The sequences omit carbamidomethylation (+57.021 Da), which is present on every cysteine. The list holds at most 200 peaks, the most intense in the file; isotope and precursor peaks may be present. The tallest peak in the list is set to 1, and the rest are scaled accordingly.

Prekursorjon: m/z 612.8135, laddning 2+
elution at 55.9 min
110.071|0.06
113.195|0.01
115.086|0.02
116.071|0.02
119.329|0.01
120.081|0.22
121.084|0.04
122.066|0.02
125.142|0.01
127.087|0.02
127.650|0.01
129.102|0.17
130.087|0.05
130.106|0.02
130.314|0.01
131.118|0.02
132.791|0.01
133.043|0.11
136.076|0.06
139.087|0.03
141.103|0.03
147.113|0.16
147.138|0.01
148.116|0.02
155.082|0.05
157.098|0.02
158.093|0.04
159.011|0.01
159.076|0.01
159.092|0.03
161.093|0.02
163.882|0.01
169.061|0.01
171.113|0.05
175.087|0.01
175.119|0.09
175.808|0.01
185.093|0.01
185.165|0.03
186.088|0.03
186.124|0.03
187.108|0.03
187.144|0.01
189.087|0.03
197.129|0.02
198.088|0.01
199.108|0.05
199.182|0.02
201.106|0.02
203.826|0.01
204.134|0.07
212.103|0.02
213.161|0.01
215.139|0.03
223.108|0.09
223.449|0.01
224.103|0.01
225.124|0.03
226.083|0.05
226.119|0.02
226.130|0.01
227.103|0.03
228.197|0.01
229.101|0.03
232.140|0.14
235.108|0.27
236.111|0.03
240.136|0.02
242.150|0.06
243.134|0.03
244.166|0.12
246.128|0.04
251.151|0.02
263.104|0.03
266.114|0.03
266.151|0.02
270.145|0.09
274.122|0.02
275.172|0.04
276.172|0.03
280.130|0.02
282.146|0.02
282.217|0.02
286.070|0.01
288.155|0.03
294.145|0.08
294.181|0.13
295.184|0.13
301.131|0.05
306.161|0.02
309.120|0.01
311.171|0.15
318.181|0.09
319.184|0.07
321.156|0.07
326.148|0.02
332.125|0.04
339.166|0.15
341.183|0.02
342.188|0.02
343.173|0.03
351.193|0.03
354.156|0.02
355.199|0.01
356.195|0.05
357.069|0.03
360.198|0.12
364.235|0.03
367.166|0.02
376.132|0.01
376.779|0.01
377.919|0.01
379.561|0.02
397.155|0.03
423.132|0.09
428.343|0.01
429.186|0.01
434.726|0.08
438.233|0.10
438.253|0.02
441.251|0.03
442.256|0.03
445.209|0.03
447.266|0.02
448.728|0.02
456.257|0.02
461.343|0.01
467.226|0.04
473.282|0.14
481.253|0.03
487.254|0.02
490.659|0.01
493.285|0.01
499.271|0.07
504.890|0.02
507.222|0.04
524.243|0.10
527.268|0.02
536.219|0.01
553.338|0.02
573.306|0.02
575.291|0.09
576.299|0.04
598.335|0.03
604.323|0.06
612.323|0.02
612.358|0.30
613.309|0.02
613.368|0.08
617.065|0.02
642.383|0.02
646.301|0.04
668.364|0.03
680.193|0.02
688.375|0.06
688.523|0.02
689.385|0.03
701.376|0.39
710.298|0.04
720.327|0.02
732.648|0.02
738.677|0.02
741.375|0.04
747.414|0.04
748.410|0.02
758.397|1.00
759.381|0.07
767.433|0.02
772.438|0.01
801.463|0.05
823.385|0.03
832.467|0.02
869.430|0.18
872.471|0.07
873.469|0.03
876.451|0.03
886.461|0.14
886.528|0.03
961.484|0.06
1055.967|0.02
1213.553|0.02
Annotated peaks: 175.119 y1 | 232.140 y2 | 360.198 y3 | 473.282 y4 | 604.323 y5 | 701.376 y6 | 351.193 y6(2+) | 758.397 y7 | 886.461 y8 | 226.083 b2 | 339.166 b3 | 467.226 b4 | 524.243 b5 | 158.093 y1-NH3 | 342.188 y3-H2O | 343.173 y3-NH3 | 456.257 y4-NH3 | 741.375 y7-NH3 | 869.430 y8-NH3 | 321.156 b3-H2O | 507.222 b5-NH3 | 198.088 a2 | 311.171 a3 | 127.087 GP-CO internal | 155.082 GP internal | 186.088 QG internal | 201.106 PM-CO internal | 229.101 PM internal | 242.150 LQ internal | 356.195 NLQ internal | 527.268 PMLQG internal
Call: [Gln->pyro-Glu]-QNLQGPMLQGR - 0.99
Calculated monoisotopic mass: 1223.6081 Da; Explained intensity: 36%; Bonds covered: 9 of 10; Organism: Homo sapiens
Another precursor seems to contribute: DFCIIHYAGK, charge 2, m/z 612.30; its peaks: 147.113 y1 | 204.134 y2 | 263.104 b2 | 275.172 y3 | 423.132 b3 | 438.233 y4 | 536.219 b4 | 575.291 y5 | 688.375 y6 | 801.463 y7

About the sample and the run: This one is from Homo sapiens. Experimental condition: clinical group: histologically normal; time: adult; material: natural killer cells; extract: SDS-PAGE gel protein fractionation; method: gel fractionation, LTQ Orbitrap Elite; fraction: 05. For digestion, trypsin was used. Tandem mass spectra were obtained by HCD.